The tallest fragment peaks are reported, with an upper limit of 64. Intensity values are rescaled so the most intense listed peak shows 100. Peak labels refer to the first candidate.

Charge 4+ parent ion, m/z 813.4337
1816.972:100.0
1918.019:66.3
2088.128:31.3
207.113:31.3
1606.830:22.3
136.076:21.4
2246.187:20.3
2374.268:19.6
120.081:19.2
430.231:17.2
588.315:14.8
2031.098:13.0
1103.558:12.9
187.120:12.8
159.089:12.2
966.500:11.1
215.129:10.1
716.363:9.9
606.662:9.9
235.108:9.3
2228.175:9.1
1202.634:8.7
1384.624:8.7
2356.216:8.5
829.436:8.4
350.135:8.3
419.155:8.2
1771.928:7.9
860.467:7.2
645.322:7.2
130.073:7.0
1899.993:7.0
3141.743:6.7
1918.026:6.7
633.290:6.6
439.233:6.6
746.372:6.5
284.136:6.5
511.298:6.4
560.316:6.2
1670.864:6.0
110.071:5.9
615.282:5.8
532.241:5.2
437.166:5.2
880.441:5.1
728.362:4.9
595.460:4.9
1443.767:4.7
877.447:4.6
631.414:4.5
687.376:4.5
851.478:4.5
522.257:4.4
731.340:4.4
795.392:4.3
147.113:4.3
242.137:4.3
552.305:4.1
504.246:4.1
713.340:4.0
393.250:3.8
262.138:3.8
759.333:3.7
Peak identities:
y1+: 147.113
y2+: 262.138
y4+: 430.231
y6+: 645.322
y7+: 716.363
y8+: 829.436
y9+: 966.500
y10+: 1103.558
y11+: 1202.634
y13+: 1443.767
y14+: 1606.830
y15++: 860.467
y16+: 1816.972
y17+: 1918.019
y18+: 2031.098
y19+: 2088.128
y21+: 2246.187
y23+: 2374.268
b2+: 235.108
b3+: 350.135
b4+: 437.166
y17-H2O+: 1899.993
y21-H2O+: 2228.175
y23-H2O+: 2356.216
b4-H2O+: 419.155
b5-H2O+: 532.241
b6-H2O+: 633.290
b7-H2O+: 746.372
a2+: 207.113
imm(H): 110.071
imm(F): 120.081
imm(Y): 136.076
Possible sequences: {"SFDSITLLGAGTGITPLYQLVHHIATNPADK": 0.99}
Mods: none; Molecular formula: C147H232N38O45; Precursor error: +0.7 ppm; Share of listed intensity explained: 72%; Backbone bonds with an ion: 21 of 30; Measured neutral mass: 3249.706 Da; Residues whose order the peaks leave open: S1-F2, I5-L8, G9-A10, G11-T12, Q19-L20, T26-N27, P28-A29

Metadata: Protease used: trypsin.